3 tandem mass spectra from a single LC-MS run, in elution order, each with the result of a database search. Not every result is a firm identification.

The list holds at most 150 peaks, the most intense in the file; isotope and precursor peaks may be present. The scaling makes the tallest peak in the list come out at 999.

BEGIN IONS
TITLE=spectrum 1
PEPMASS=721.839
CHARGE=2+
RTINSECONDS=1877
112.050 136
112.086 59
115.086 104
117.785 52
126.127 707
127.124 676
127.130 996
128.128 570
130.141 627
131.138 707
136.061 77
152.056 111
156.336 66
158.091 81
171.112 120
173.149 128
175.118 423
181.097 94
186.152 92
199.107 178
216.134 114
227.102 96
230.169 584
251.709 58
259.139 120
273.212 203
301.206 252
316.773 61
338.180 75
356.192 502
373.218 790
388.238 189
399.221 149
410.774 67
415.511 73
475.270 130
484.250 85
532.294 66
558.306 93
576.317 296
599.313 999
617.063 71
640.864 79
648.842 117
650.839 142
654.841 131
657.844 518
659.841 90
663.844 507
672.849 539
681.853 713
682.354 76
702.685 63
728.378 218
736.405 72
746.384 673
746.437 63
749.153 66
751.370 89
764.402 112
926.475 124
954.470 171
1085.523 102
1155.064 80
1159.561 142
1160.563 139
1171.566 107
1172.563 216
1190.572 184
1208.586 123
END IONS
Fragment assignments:
mz,ion
175.118,y1
373.218,y3
599.313,y5
301.206,b1
388.238,b2
475.270,b3
576.317,b4
158.091,y1-NH3
259.139,y2-NH3
356.192,y3-NH3
484.250,y4-H2O
558.306,b4-H2O
746.384,b6-H3PO4
273.212,a1
672.849,p-H3PO4^2
171.112,internal PT-CO
181.097,internal PT-H2O
199.107,internal PT
227.102,internal PE
112.086,imm(R-NH3)
230.169,whole tag
126.127,tag reporter
127.124,tag reporter
127.130,tag reporter
128.128,tag reporter
130.141,tag reporter
131.138,tag reporter
Hits: {"(+229.16)-ASSTST(+79.97)PEPTR": 0.80, "(+229.16)-ASSTS(+79.97)TPEPTR": 0.15}
The doubt is over which residue is modified.

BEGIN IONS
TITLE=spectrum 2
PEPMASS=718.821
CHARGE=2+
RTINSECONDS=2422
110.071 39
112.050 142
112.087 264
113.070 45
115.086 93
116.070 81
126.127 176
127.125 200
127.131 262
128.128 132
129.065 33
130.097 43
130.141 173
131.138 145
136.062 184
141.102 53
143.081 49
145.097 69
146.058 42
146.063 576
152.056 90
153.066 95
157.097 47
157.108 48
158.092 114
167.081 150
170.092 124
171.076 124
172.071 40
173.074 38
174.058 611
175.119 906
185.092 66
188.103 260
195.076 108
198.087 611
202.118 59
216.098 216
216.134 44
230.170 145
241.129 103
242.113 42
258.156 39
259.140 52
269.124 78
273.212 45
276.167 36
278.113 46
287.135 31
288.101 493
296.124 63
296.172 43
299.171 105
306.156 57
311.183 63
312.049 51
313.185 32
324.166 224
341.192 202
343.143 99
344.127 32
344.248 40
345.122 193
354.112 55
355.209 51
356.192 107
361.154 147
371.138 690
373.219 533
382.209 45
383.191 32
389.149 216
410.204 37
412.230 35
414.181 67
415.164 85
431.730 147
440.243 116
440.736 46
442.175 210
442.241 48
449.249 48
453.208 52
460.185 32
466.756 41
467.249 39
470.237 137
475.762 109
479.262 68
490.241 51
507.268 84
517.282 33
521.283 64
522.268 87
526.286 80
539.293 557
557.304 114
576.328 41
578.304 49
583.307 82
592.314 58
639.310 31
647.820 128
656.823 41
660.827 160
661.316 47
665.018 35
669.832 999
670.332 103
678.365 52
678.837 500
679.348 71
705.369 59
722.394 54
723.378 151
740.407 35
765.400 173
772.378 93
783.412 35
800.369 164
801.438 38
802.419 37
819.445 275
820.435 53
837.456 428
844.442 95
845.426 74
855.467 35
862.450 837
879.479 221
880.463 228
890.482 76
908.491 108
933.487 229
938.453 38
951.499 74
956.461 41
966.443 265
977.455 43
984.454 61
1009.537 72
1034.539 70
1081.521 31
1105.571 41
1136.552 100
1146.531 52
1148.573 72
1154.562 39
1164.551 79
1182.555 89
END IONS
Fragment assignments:
mz,ion
175.119,y1
276.167,y2
373.219,y3
977.455,y8
174.058,b1
288.101,b2
389.149,b3
460.185,b4
800.369,b7
157.108,y1-H2O
158.092,y1-NH3
258.156,y2-H2O
259.140,y2-NH3
355.209,y3-H2O
356.192,y3-NH3
442.241,y4-H3PO4
539.293,y5-H3PO4
879.479,y8-H3PO4
440.243,y8-H3PO4^2
475.762,y9-H3PO4^2
526.286,y10-H3PO4^2
583.307,y11-H3PO4^2
371.138,b3-H2O
442.175,b4-H2O
966.443,b9-H3PO4
1164.551,b11-H3PO4
146.063,a1
361.154,a3
772.378,a7
669.832,p-H3PO4^2
157.097,internal PS-CO
167.081,internal PS-H2O
185.092,internal PS
188.103,internal NT-CO
198.087,internal NT-H2O
216.098,internal NT
269.124,internal NTA-H2O
287.135,internal NTA
341.192,internal PSR
412.230,internal APSR
112.087,imm(R-NH3)
126.127,tag reporter
127.125,tag reporter
127.131,tag reporter
128.128,tag reporter
130.141,tag reporter
131.138,tag reporter
670.332,p-H3PO4^2 13C
Hits: {"(+42.01)-MNTAPSRPS(+79.97)PTR": 0.99}
Theoretical neutral mass: 1435.6279 Da
Matched intensity: 54%
Bond coverage: 8 of 11
Residues the ladder does not order: P5-R7, P8-S9

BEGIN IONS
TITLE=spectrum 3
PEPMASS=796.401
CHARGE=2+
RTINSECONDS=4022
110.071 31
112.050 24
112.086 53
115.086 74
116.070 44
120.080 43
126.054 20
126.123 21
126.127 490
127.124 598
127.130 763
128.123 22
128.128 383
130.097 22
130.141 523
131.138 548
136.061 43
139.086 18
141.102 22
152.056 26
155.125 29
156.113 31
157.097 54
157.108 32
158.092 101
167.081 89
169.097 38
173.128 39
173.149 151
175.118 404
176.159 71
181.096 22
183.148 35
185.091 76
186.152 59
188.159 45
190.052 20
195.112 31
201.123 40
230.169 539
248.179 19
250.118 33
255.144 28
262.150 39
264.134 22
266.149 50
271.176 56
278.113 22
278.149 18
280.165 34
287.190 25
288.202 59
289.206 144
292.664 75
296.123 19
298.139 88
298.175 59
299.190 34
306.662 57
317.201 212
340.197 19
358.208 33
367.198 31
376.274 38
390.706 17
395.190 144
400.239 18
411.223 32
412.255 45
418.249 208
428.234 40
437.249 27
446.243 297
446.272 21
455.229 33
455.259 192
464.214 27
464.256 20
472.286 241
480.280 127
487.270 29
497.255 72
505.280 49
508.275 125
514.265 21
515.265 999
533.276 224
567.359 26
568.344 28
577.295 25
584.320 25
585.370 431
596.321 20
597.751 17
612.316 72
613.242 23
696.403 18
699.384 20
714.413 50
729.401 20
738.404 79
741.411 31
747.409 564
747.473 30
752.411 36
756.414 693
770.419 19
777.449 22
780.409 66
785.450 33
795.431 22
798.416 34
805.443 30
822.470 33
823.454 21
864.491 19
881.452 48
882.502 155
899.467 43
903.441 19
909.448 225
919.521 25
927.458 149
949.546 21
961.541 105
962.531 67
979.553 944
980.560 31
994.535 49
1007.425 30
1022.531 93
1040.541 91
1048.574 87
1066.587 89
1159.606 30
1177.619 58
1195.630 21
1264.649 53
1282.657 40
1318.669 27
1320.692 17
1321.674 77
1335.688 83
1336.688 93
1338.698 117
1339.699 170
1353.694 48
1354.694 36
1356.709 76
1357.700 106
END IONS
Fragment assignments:
mz,ion
175.118,y1
288.202,y2
472.286,y4
585.370,y5
714.413,y6
785.450,y7
882.502,y8
979.553,y9
317.201,b1
446.243,b2
613.242,b3
1007.425,b7
157.108,y1-H2O
158.092,y1-NH3
271.176,y2-NH3
358.208,y3-NH3
455.259,y4-NH3
567.359,y5-H2O
568.344,y5-NH3
696.403,y6-H2O
864.491,y8-H2O
961.541,y9-H2O
962.531,y9-NH3
1048.574,y10-H3PO4
1177.619,y11-H3PO4
428.234,b2-H2O
515.265,b3-H3PO4
612.316,b4-H3PO4
780.409,b6-H3PO4
909.448,b7-H3PO4
1022.531,b8-H3PO4
289.206,a1
418.249,a2
747.409,p-H3PO4^2
141.102,internal PA-CO
157.097,internal PS-CO
167.081,internal PS-H2O
169.097,internal PA
173.128,internal SL-CO
185.091,internal PS
195.112,internal PP
201.123,internal SL
266.149,internal PPA
280.165,internal LPS-H2O
298.139,internal PAE
298.175,internal LPS
395.190,internal PPAE
411.223,internal PAEL
508.275,internal PPAEL
112.086,imm(R-NH3)
230.169,whole tag
126.123,tag reporter
126.127,tag reporter
127.124,tag reporter
127.130,tag reporter
128.123,tag reporter
128.128,tag reporter
130.141,tag reporter
131.138,tag reporter
980.560,y9 13C
Hits: {"(+229.16)-SES(+79.97)PPAELPSLR": 0.99}
Theoretical neutral mass: 1590.7857 Da
Matched intensity: 70%
Bond coverage: 10 of 11
Residues the ladder does not order: P9-S10

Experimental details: The biological material was derived from Homo sapiens. Digestion of the proteins employed trypsin. Measurements were performed with Q Exactive as the instrument.